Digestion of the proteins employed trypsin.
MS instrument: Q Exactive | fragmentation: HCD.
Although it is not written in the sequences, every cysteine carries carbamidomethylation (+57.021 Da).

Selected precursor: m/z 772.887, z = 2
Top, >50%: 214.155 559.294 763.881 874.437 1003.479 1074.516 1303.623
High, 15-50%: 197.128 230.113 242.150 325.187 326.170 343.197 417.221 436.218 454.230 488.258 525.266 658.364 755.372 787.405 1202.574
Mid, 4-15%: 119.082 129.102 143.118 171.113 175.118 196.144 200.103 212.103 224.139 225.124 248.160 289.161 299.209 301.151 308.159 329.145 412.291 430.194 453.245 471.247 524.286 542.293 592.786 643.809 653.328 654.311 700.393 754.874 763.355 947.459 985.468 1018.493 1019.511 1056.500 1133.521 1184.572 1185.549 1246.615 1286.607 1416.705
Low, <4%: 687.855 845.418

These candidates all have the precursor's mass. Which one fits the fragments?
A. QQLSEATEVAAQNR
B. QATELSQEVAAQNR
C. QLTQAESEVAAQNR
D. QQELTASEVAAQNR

C fits best. The b and y ions that match come to 8 for A, 11 for B, 16 for C and 9 for D.

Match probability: 99%
Assignments: internal VA-CO at 143.12 | internal VA at 171.11 | y1 at 175.12 | internal QA at 200.10 | internal TQ-H2O at 212.10 | a2 at 214.16 | b2-H2O at 224.14 | b2-NH3 at 225.12 | internal TQ at 230.11 | b2 at 242.15 | y2 at 289.16 | internal TQA at 301.15 | b3-H2O at 325.19 | b3-NH3 at 326.17 | internal QAE at 329.15 | b3 at 343.20 | y3 at 417.22 | internal TQAE at 430.19 | b4-H2O at 453.25 | b4-NH3 at 454.23 | y4 at 488.26 | b5-H2O at 524.29 | b5-NH3 at 525.27 | b5 at 542.29 | y5 at 559.29 | y11-H2O++ at 592.79 | b6-H2O at 653.33 | b6-NH3 at 654.31 | y6 at 658.36 | precursor-H2O++ at 763.88 | y7 at 787.41 | y8 at 874.44 | y9-H2O at 985.47 | y9 at 1003.48 | y10-H2O at 1056.50 | y10 at 1074.52 | y11-H2O at 1184.57 | y11-NH3 at 1185.55 | y11 at 1202.57 | y12-NH3 at 1286.61 | y12 at 1303.62 | y13 at 1416.71